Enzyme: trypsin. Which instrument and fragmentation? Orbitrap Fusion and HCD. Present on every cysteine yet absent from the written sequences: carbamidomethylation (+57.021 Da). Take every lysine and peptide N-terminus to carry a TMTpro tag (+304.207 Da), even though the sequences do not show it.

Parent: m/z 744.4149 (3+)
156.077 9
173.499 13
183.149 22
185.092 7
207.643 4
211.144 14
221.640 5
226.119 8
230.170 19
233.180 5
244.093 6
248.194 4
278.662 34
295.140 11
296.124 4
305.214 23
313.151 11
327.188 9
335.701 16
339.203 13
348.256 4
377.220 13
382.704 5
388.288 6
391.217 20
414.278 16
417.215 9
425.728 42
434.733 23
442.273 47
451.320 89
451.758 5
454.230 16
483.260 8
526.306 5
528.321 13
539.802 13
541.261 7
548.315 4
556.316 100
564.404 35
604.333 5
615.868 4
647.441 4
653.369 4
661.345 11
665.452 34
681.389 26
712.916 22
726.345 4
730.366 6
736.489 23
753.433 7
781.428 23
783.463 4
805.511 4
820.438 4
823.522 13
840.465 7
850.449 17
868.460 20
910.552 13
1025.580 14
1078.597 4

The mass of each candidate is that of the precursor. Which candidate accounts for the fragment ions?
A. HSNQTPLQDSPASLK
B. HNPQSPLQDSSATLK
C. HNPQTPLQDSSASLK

B - HNPQSPLQDSSATLK. Count of matched b and y ions: 4 for A, 21 for B and 10 for C.

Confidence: 99%
Ions assigned: [(183.149, "PL-CO internal"), (185.092, "SP internal"), (211.144, "PL internal"), (221.640, "b1++"), (226.119, "PQ internal"), (244.093, "QD internal"), (278.662, "b2++"), (295.140, "PQS-H2O internal"), (305.214, "intact tag"), (313.151, "PQS internal"), (327.188, "b3++"), (339.203, "PLQ internal"), (382.704, "b4-NH3++"), (391.217, "b4++"), (414.278, "a1"), (425.728, "b5-H2O++"), (434.733, "b5++"), (442.273, "b1"), (451.320, "y1"), (454.230, "PLQD internal"), (483.260, "b6++"), (528.321, "a2"), (539.802, "b7++"), (541.261, "PLQDS internal"), (556.316, "b2"), (564.404, "y2"), (647.441, "y3-H2O"), (653.369, "b3"), (661.345, "b9++"), (665.452, "y3"), (736.489, "y4"), (753.433, "a4"), (781.428, "b4"), (805.511, "y5-H2O"), (823.522, "y5"), (840.465, "a5"), (850.449, "b5-H2O"), (868.460, "b5"), (910.552, "y6"), (1025.580, "y7"), (1078.597, "b7")]